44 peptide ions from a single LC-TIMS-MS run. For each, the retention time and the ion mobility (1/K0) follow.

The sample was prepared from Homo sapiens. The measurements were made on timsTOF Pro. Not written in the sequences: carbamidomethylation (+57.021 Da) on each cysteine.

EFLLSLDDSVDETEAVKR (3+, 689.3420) RT 71.1 min; 1/K0 = 0.969
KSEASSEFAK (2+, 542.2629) RT 3.2 min; 1/K0 = 0.865
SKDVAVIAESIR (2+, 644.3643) RT 42.1 min; 1/K0 = 0.957
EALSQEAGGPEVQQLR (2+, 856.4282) RT 44.9 min; 1/K0 = 1.067
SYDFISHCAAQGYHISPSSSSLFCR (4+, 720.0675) RT 65.1 min; 1/K0 = 0.990
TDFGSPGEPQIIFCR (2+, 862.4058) RT 67.9 min; 1/K0 = 1.099
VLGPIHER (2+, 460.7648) RT 22.5 min; 1/K0 = 0.835
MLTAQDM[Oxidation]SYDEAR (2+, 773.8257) RT 35.4 min; 1/K0 = 1.015
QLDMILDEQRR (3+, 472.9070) RT 45.3 min; 1/K0 = 0.812
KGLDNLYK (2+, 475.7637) RT 27.2 min; 1/K0 = 0.840
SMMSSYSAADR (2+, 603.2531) RT 31.1 min; 1/K0 = 0.911
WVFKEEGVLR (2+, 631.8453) RT 51.8 min; 1/K0 = 0.960
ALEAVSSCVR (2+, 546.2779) RT 32.8 min; 1/K0 = 0.872
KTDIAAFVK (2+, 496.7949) RT 36.2 min; 1/K0 = 0.847
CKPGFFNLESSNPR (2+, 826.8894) RT 45.6 min; 1/K0 = 1.077
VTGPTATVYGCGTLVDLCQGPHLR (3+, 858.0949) RT 67.6 min; 1/K0 = 1.088
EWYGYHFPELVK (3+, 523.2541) RT 69.4 min; 1/K0 = 0.895
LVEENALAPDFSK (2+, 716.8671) RT 54.9 min; 1/K0 = 0.998
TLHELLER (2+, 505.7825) RT 32.8 min; 1/K0 = 0.856
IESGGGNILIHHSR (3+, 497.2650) RT 25.3 min; 1/K0 = 0.813
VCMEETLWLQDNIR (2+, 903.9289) RT 74.9 min; 1/K0 = 1.128
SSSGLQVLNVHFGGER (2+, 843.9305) RT 59.1 min; 1/K0 = 1.150
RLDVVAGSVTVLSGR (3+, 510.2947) RT 56.7 min; 1/K0 = 0.877
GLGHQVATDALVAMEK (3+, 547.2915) RT 53.2 min; 1/K0 = 0.855
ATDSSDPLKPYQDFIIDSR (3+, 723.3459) RT 72.7 min; 1/K0 = 0.887
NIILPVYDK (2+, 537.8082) RT 57.8 min; 1/K0 = 0.869
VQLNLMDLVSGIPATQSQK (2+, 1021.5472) RT 93.9 min; 1/K0 = 1.182
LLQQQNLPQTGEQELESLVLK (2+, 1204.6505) RT 87.9 min; 1/K0 = 1.319
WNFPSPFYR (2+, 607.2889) RT 75.6 min; 1/K0 = 0.893
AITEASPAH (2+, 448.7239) RT 19.5 min; 1/K0 = 0.794
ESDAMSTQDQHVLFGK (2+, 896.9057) RT 44.0 min; 1/K0 = 1.162
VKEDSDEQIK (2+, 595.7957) RT 11.1 min; 1/K0 = 0.908
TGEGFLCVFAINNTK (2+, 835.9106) RT 81.2 min; 1/K0 = 1.088
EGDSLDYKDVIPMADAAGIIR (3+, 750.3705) RT 82.7 min; 1/K0 = 0.912
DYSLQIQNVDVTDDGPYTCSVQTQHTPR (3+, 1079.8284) RT 66.0 min; 1/K0 = 1.158
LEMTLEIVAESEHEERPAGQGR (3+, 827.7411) RT 57.8 min; 1/K0 = 1.027
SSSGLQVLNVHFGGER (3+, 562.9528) RT 59.1 min; 1/K0 = 0.852
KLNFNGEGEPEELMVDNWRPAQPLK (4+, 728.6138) RT 69.6 min; 1/K0 = 0.985
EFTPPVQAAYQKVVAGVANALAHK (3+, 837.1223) RT 92.4 min; 1/K0 = 1.056
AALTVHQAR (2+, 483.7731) RT 14.1 min; 1/K0 = 0.854
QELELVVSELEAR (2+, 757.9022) RT 77.5 min; 1/K0 = 1.047
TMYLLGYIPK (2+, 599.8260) RT 76.8 min; 1/K0 = 0.935
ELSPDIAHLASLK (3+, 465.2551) RT 61.3 min; 1/K0 = 0.802
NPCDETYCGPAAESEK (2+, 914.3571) RT 30.3 min; 1/K0 = 1.059